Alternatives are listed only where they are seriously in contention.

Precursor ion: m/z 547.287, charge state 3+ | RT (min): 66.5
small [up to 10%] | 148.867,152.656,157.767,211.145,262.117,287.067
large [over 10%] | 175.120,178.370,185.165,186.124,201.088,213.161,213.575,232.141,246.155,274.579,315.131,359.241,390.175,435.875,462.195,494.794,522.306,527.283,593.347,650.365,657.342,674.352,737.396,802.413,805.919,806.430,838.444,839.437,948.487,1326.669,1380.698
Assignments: 650.365: y(6) | 737.396: y(7) | 185.165: a(2) | 838.444: y(8) | 522.306: y(4) | 359.241: y(3) | 213.161: b(2) | 175.120: y(1) | 527.283: b(5) | 315.131: AEN internal | 674.352: b(6) | 593.347: y(5) | 948.487: y(9)-H2O | 201.088: AE internal | 390.175: NFQ internal | 246.155: y(2) | 802.413: b(7)
Leading candidate: VLAENFQTSGAYIAR
Match probability: 99%
Mods: none
Molecular formula: C73H114N20O23
Monoisotopic mass: 1638.8366 Da
Share of listed intensity explained: 71%
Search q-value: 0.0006
Neutral mass: 1638.839 Da
Residues the ladder does not order: V1-L2, A3-N5

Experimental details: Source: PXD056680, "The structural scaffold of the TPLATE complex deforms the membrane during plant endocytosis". The sample is from Arabidopsis thaliana. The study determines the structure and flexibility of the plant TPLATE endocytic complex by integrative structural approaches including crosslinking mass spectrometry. Purified TPLATE complex crosslinked with DSSO in solution, reduced, alkylated, Trypsin/LysC digested; nanoLC on 50 cm μPAC C18 column, Orbitrap Fusion Lumos data-dependent acquisition with stepped HCD. Proteins were cut into peptides with trypsin.